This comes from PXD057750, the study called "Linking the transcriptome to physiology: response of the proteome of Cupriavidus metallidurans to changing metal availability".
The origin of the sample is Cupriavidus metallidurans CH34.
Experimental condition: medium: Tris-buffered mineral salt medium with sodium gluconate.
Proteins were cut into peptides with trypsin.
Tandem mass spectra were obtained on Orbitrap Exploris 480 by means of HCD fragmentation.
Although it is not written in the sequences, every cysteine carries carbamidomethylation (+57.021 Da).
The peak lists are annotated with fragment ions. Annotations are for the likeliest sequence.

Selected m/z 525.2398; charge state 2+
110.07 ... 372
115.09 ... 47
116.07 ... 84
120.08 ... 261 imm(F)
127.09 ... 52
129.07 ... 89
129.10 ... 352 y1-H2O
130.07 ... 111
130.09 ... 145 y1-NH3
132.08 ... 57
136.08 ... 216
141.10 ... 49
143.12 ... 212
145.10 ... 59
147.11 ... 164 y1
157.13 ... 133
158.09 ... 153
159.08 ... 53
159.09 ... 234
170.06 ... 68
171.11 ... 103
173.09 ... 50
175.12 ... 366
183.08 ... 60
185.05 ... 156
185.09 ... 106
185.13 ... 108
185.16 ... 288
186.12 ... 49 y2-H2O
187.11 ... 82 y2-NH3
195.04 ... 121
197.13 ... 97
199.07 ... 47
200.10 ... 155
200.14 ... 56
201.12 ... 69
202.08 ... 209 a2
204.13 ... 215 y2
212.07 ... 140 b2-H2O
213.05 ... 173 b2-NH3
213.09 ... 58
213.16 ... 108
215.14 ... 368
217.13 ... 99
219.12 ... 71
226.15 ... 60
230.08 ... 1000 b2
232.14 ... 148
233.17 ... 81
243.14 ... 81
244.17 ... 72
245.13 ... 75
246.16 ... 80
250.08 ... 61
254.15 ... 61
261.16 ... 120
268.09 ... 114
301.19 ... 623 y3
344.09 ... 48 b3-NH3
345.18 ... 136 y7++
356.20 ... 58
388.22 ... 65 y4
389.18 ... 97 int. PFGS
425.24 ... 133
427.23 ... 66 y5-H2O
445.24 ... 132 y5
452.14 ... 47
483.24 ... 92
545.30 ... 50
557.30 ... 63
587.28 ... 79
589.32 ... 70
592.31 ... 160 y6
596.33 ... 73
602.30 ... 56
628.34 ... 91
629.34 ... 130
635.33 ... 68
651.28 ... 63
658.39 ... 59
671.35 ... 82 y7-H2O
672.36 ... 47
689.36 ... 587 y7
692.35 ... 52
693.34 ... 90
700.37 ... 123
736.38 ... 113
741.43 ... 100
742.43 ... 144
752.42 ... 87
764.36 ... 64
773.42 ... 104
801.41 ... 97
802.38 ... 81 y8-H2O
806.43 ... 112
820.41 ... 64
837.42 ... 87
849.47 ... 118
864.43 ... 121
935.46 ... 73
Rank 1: DNMPFGSPGK
Match confidence: 99%
Alternative assignments: n/a
Mods: none | Molecular formula: C45H68N12O15S | Calculated mass: 1048.4648 Da | Precursor mass error: +0.3 ppm | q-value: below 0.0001 | Source protein: Dyp-type peroxidase (Rmet_5572, Q1LBP5) | Taxon: Cupriavidus metallidurans | Precursor neutral mass: 1048.465 Da